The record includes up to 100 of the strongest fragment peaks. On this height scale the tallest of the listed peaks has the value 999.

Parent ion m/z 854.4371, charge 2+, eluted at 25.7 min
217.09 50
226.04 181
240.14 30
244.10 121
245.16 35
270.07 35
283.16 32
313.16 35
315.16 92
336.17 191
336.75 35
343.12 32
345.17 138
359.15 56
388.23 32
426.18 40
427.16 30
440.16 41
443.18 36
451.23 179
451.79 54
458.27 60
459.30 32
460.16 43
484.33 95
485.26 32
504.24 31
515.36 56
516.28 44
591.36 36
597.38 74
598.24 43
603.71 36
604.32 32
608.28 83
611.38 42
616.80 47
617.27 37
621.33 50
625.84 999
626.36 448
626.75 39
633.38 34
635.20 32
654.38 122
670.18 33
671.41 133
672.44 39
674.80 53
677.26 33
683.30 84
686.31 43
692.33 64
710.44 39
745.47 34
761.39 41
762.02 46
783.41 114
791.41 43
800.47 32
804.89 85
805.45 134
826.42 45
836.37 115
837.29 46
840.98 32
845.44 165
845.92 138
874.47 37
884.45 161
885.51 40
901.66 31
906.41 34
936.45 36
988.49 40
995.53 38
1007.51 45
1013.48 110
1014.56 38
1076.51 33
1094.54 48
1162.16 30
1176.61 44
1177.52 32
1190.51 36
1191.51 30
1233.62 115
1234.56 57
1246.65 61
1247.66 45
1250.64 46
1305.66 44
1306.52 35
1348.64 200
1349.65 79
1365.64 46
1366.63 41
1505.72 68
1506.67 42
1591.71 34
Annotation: 345.17 y3 +GLR, 671.41 y6 +GIR, 800.47 y7 +E, 451.23 y8++ +T, 1250.64 y11 +GYE, 625.84 y11++, 1365.64 y12 +D, 683.30 y12++, 804.89 y15++ +SGV, 244.10 b3 +VSG, 343.12 b4 +V, 458.27 b5 +D, 515.36 b6 +G, 1094.54 b11, 484.33 y4-NH3, 654.38 y6-NH3, 783.41 y7-NH3, 884.45 y8-NH3, 1013.48 y9-NH3, 1176.61 y10-NH3, 1233.62 y11-NH3, 1348.64 y12-NH3, 1591.71 y15-NH3, 226.04 b3-H2O, 440.16 b5-H2O, 1076.51 b11-H2O, 315.16 a4, 845.44 prec-H2O++, 485.26 y4-NH3 isotope, 672.44 y6 isotope, 885.51 y8-NH3 isotope, 1014.56 y9-NH3 isotope, 1177.52 y10-NH3 isotope, 1234.56 y11-NH3 isotope, 1349.65 y12-NH3 isotope, 1366.63 y12 isotope
Sequences that fit:
  VSGVDGYETEGIRGLR, probability 99%
Modifications: none
Formula: C72H118N22O26
Monoisotopic mass: 1706.8588 Da
From protein: DNA replication licensing factor MCM6 (MCM6, Q14566)
Residues: 270-285
Taxon: Homo sapiens
Order not fixed by the main ion series: S2-G3, Y7-E8, I12-R13, G14-R16

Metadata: organism=Homo sapiens. The sample: strain: HEK293A; material: cells; genotype: co-transfected NTD-RRP1B and CTD-PP1g split TurboID; treatment: biotin labeling; time: 4 h biotin labeling; extract: streptavidin affinity purification, on-bead digestion. Digestion of the proteins employed trypsin. Instrument: LTQ Orbitrap (fragmentation by HCD). Expect fragment mass errors of up to 0.5 m/z.